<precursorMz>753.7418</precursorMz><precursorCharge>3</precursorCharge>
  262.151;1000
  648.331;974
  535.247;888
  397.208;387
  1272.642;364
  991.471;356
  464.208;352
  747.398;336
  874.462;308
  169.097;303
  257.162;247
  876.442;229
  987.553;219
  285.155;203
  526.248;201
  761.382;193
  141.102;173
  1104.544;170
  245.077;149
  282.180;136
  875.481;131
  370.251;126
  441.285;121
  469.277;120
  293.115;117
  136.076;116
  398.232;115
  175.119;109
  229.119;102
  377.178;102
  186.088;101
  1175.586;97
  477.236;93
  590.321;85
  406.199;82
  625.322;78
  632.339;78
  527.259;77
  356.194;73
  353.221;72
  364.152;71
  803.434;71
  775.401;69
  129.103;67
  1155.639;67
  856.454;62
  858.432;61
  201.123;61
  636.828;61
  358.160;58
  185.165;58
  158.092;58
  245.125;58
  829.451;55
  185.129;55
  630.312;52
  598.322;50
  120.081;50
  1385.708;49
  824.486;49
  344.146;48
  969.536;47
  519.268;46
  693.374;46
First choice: AGGVLAYELLPALDEVLASDSR, probability 0.90
Formula: C100H163N25O34
Calculated monoisotopic mass: 2258.1794 Da
Error: +10.7 ppm
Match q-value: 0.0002
Source protein: Alpha-N-acetylglucosaminidase (NAGLU, P54802)
Location: 594-615
Residues whose order the peaks leave open: A1-G3, L5-A6
Fragment annotation:
- 136.076: Imm-Y
- 141.102: internal PA-CO
- 158.092: a(3)
- 169.097: internal PA
- 175.119: y(1)
- 185.129: internal LA
- 186.088: b(3)
- 201.123: internal LD-CO
- 229.119: internal LD
- 245.077: internal DE
- 245.125: y(2)-NH3
- 257.162: a(4)
- 262.151: y(2)
- 282.180: internal LPA
- 285.155: b(4)
- 293.115: internal YE
- 344.146: internal DEV
- 358.160: internal LDE
- 364.152: internal AYE
- 377.178: y(3)
- 397.208: internal PALD
- 406.199: internal YEL
- 464.208: y(4)
- 469.277: b(6)
- 477.236: internal LAYE
- 526.248: internal PALDE
- 535.247: y(5)
- 625.322: internal PALDEV
- 630.312: y(6)-H2O
- 632.339: b(7)
- 636.828: y(12)(2+)
- 648.331: y(6)
- 693.374: y(13)(2+)
- 747.398: y(7)
- 761.382: b(8)
- 856.454: b(9)-H2O
- 858.432: y(8)-H2O
- 874.462: b(9)
- 876.442: y(8)
- 969.536: b(10)-H2O
- 987.553: b(10)
- 991.471: y(9)
- 1104.544: y(10)
- 1155.639: b(12)
- 1175.586: y(11)
- 1272.642: y(12)
- 1385.708: y(13)

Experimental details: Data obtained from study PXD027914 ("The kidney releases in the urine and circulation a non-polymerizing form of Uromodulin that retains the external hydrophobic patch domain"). The specimen is from Homo sapiens. Digested with trypsin. Peptides were fragmented with HCD.